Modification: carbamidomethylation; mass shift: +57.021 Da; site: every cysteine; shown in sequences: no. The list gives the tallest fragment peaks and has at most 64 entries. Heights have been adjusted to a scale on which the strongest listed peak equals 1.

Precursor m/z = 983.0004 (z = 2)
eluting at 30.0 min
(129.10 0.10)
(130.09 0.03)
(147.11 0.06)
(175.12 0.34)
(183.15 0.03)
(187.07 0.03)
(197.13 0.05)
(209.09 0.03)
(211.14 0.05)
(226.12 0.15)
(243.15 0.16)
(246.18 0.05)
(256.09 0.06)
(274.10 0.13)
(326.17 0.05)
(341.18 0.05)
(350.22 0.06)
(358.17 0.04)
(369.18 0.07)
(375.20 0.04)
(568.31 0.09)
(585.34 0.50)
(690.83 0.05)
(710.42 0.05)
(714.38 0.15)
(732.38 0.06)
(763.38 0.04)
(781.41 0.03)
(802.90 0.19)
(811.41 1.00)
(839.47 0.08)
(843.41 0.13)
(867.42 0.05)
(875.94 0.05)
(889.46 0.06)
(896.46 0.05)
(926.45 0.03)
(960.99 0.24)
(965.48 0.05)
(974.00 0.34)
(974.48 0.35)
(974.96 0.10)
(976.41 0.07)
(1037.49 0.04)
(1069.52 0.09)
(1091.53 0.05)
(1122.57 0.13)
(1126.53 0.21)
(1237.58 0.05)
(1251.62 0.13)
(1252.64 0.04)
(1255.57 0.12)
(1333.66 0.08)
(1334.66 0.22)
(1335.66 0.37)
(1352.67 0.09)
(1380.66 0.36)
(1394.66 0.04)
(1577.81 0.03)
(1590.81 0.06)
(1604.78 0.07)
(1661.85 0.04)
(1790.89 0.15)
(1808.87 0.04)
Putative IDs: {"ITEPLREGPEEEPLAER": "99%"}
Modified residues: none; Formula: C84H137N23O31; Stretches of unproven order: P4-R6, P9-E10, P13-L14
Explained peaks: 175.12 (y1), 375.20 (y3), 585.34 (y5), 714.38 (y6), 843.41 (y7), 1069.52 (y9), 1126.53 (y10), 1255.57 (y11), 811.41 (y14²⁺), 875.94 (y15²⁺), 926.45 (y16²⁺), 710.42 (b6), 839.47 (b7), 1122.57 (b10), 1251.62 (b11), 1380.66 (b12), 690.83 (b12²⁺), 1590.81 (b14), 1661.85 (b15), 1790.89 (b16), 358.17 (y3-NH3), 568.31 (y5-NH3), 1237.58 (y11-H2O), 1394.66 (y12-NH3), 1604.78 (y14-NH3), 802.90 (y14-NH3²⁺), 867.42 (y15-NH3²⁺), 197.13 (b2-H2O), 326.17 (b3-H2O), 1352.67 (a12), 974.00 (prec-H2O²⁺), 974.48 (prec-NH3²⁺), 183.15 (int(PL-CO)), 187.07 (int(EG)), 211.14 (int(PL))

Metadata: The sample: run type: standard. The fragmentation method was HCD. Material: synthetic peptides.